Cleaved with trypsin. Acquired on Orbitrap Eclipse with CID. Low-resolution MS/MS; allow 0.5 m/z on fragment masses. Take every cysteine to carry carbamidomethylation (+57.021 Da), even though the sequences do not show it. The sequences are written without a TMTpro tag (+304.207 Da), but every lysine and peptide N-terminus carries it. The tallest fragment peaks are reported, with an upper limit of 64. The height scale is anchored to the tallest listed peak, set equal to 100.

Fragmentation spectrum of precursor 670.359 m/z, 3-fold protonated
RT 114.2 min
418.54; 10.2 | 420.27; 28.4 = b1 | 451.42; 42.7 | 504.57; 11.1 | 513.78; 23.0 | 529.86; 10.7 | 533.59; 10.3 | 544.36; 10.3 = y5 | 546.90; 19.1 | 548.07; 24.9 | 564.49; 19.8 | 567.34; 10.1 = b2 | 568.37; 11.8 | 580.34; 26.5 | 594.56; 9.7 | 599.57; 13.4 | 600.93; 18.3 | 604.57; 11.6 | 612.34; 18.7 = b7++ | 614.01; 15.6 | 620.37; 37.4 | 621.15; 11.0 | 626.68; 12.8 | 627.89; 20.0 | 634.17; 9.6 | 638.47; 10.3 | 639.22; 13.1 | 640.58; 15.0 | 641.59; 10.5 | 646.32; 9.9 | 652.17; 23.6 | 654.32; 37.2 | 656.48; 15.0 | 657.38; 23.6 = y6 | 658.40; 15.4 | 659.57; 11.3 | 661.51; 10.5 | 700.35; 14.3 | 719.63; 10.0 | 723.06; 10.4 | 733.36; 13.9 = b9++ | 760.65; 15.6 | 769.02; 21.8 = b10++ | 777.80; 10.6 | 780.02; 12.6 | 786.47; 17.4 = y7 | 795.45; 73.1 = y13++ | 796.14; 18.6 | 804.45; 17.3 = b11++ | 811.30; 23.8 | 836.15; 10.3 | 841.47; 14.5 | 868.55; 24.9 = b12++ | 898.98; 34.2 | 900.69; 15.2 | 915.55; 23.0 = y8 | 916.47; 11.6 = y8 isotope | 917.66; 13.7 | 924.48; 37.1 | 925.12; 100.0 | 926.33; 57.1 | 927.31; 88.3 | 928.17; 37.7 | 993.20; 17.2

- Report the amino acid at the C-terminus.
  That is arginine (R).

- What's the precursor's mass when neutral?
  Neutral mass = 3 × (m/z − 1.00728) = 2008.055 Da.

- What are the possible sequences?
  DFLREEEEIAAQVR
Certainty: 0.99

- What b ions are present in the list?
  b1, b2, b7, b9, b10, b11 and b12.

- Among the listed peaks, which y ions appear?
  y5, y6, y7, y8 and y13.